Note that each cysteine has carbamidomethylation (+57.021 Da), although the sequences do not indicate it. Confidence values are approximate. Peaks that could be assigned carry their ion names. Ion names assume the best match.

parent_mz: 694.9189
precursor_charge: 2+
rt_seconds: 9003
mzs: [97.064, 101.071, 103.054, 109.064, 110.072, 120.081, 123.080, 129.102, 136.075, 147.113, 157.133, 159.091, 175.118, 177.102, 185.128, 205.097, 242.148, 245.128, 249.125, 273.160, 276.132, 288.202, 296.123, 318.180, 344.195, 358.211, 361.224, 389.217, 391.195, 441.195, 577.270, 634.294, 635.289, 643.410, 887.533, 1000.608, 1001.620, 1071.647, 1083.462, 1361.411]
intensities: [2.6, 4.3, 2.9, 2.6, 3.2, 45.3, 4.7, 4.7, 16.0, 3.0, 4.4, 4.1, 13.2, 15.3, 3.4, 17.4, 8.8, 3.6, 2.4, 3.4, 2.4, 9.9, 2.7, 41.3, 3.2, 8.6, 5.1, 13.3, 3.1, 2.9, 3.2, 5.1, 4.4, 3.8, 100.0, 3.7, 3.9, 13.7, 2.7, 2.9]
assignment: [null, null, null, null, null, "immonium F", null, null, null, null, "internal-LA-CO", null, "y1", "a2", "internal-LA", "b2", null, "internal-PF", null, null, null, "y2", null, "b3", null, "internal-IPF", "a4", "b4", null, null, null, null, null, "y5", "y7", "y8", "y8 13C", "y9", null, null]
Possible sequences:
  GFLAIPFLLELR 99%
Molecular formula: C69H109N15O15
Theoretical neutral mass: 1387.8228 Da
Precursor error: +0.4 ppm
Bonds covered: 7 of 11
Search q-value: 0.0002
Protein: PIEZO1_2 (MEDL_21209, A0A8S3RFI7)
Protein positions: 1199-1210
Stretches of unproven order: G1-F2, P6-F7, L8-E10

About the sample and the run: Organism: Mytilus edulis. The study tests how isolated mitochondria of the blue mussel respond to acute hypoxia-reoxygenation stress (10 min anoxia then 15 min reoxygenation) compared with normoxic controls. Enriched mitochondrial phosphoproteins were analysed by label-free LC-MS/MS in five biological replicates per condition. The sample: material: digestive gland mitochondria; extract: phosphoprotein enrichment; treatment: hypoxia-reoxygenation (10 min anoxia, 15 min reoxygenation). Digestion was done with trypsin. The mass spectrometer was Q Exactive.